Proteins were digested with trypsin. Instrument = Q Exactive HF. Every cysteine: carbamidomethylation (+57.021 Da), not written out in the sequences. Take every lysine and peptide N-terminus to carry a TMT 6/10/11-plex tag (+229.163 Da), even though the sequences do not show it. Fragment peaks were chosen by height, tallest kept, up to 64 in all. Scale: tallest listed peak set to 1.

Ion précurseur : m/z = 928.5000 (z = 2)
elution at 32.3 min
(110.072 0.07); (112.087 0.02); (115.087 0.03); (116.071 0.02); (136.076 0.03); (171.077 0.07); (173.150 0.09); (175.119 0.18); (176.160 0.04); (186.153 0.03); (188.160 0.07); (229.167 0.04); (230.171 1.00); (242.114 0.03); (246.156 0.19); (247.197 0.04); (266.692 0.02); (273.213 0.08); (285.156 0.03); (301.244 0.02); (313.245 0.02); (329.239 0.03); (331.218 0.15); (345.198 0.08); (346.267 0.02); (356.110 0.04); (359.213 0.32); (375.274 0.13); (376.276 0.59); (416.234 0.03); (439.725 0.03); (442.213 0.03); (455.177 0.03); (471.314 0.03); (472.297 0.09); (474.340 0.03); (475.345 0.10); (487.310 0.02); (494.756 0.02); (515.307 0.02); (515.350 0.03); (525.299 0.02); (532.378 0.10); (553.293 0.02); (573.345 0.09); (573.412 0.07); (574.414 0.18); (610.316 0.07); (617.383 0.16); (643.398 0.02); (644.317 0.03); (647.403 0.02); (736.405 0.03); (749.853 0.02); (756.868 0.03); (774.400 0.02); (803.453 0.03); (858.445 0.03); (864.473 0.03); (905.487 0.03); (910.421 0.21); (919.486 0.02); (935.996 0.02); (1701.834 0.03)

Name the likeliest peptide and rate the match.
ELTYQSEEDRK [99%]

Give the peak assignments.
m/z 112.09: imm(R-NH3)
m/z 136.08: imm(Y)
m/z 230.17: intact tag
m/z 331.22: a1
m/z 359.21: b1
m/z 376.28: y1
m/z 472.30: b2
m/z 515.35: y2-NH3
m/z 532.38: y2
m/z 573.35: b3
m/z 647.40: y3
m/z 736.41: b4
m/z 864.47: b5
m/z 905.49: y5
m/z 919.49: parent-H2O^2

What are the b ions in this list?
b1, b2, b3, b4 and b5.